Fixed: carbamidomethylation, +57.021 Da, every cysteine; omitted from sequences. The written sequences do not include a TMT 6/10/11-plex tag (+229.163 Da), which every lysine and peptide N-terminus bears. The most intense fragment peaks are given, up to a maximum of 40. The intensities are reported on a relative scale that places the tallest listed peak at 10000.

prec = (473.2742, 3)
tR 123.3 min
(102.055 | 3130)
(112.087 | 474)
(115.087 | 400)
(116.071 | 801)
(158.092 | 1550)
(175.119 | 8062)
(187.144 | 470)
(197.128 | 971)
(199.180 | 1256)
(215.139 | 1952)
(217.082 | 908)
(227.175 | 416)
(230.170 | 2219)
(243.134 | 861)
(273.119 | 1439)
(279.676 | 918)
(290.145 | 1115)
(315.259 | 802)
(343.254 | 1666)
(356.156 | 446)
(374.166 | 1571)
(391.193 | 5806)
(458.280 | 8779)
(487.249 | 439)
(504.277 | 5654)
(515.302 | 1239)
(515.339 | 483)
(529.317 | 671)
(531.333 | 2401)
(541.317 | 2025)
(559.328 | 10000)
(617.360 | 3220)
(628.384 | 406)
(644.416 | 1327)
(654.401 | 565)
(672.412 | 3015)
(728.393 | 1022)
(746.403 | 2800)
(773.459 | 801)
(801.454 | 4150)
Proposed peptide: IDTIEIITDR
Probability: 99%
Also possible: none close
PTMs: only the fixed ones
Molecular formula: C59[13C]4H109N14[15N]O21
Explained intensity: 94%
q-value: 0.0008
From protein: Heterogeneous nuclear ribonucleoproteins A2/B1 (Hnrnpa2b1, O88569)
Residues: 138-147
Species: Mus musculus
Observed mass: 1416.801 Da
Marked peaks: 175.119 -> y1 +R, 290.145 -> y2 +D, 391.193 -> y3 +T, 504.277 -> y4 +I, 617.360 -> y5 +I, 746.403 -> y6 +E, 343.254 -> b1 +I, 458.280 -> b2 +D, 559.328 -> b3 +T, 672.412 -> b4 +I, 801.454 -> b5 +E, 158.092 -> y1-NH3, 273.119 -> y2-NH3, 374.166 -> y3-NH3, 487.249 -> y4-NH3, 728.393 -> y6-H2O, 541.317 -> b3-H2O, 654.401 -> b4-H2O, 315.259 -> a1, 531.333 -> a3, 644.416 -> a4, 773.459 -> a5, 187.144 -> internal-TI-CO, 197.128 -> internal-TI-H2O, 199.180 -> internal-II-CO, 215.139 -> internal-TI, 217.082 -> internal-DT, 227.175 -> internal-II, 243.134 -> internal-IE, 102.055 -> immonium E, 112.087 -> immonium R-NH3, 230.170 -> whole tag

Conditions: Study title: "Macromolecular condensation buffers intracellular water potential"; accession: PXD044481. The sample was sourced from Mus musculus. Sample conditions: material: primary lung fibroblasts; tmt channels: control, hypoosmotic, hyperosmotic, low temperature, high temperature (duplicates) mixed in one run. Proteins were cut into peptides with trypsin. The measurements used Q Exactive as the mass spectrometer and HCD for fragmentation.